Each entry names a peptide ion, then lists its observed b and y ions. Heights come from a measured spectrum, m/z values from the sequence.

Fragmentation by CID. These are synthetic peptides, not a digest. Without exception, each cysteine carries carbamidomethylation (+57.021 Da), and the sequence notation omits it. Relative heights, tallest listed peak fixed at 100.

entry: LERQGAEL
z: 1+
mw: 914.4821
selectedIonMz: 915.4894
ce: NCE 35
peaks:
332.182,"1" [y3] 389.203,"1" [y4] 399.235,"14" [b3] 517.262,"4" [y5] 527.294,"5" [b4] 584.315,"2" [b5]
655.352,"9" [b6] 673.363,"67" [y6] 784.395,"54" [b7] 802.405,"100" [y7]
END

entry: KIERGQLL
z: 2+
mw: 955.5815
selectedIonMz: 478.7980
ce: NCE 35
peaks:
242.186,"8" [b2] 245.186,"12" [y2] 264.169,"1" [b4^2] 356.709,"13" [b6^2] 358.208,"2" [y6^2] 371.229,"10" [b3]
373.245,"12" [y3] 413.251,"100" [b7^2] 430.266,"3" [y4] 527.330,"8" [b4] 584.352,"26" [b5] 586.367,"16" [y5]
712.410,"19" [b6] 715.410,"69" [y6] 825.494,"16" [b7] 828.494,"76" [y7]
END

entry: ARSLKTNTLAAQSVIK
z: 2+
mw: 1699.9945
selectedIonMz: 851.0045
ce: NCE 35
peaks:
260.197,"14" [y2] 315.178,"13" [b3] 359.265,"10" [y3] 415.261,"1" [y8^2] 428.262,"31" [b4] 436.751,"4" [b8^2]
446.297,"29" [y4] 522.806,"1" [y10^2] 528.812,"10" [b10^2] 556.357,"46" [b5] 564.330,"14" [b11^2] 573.330,"12" [y11^2]
574.356,"21" [y5] 628.359,"12" [b12^2] 637.377,"4" [y12^2] 645.393,"35" [y6] 657.404,"20" [b6] 671.875,"12" [b13^2]
716.430,"38" [y7] 737.435,"6" [y14^2] 771.447,"28" [b7] 777.952,"10" [b15^2] 829.514,"100" [y8] 872.495,"18" [b8]
930.562,"8" [y9] 985.579,"50" [b9] 1044.605,"9" [y10] 1056.616,"44" [b10] 1127.653,"35" [b11] 1145.652,"19" [y11]
1255.712,"26" [b12] 1273.747,"7" [y12] 1342.744,"6" [b13] 1386.832,"3" [y13] 1441.812,"13" [b14] 1473.864,"4" [y14]
1554.896,"1" [b15]
END

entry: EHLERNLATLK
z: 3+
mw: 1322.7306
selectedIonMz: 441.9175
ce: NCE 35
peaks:
147.113,"4" [y1] 216.644,"1" [y4^2] 260.197,"1" [y2] 267.109,"6" [b2] 273.186,"1" [y5^2] 330.208,"1" [y6^2]
333.172,"1" [b5^2] 361.245,"5" [y3] 380.193,"2" [b3] 390.193,"1" [b6^2] 408.259,"21" [y7^2] 432.282,"18" [y4]
446.735,"1" [b7^2] 472.780,"40" [y8^2] 482.254,"2" [b8^2] 509.235,"1" [b4] 529.322,"100" [y9^2] 532.778,"5" [b9^2]
545.366,"3" [y5] 589.320,"6" [b10^2] 597.851,"4" [y10^2] 659.409,"2" [y6] 665.337,"1" [b5] 779.379,"1" [b6]
892.464,"1" [b7] 1064.548,"1" [b9]
END

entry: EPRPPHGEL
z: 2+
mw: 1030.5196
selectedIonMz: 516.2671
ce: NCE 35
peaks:
227.103,"1" [b2] 228.116,"2" [y4^2] 240.632,"1" [b4^2] 261.145,"2" [y2] 289.158,"1" [b5^2] 318.166,"5" [y3]
325.169,"1" [y6^2] 383.204,"6" [b3] 386.198,"8" [b7^2] 403.219,"2" [y7^2] 450.720,"100" [b8^2] 451.746,"59" [y8^2]
455.225,"1" [y4] 480.257,"3" [b4] 649.330,"9" [y6] 714.368,"5" [b6] 771.390,"2" [b7] 805.432,"1" [y7]
900.432,"3" [b8] 902.484,"8" [y8]
END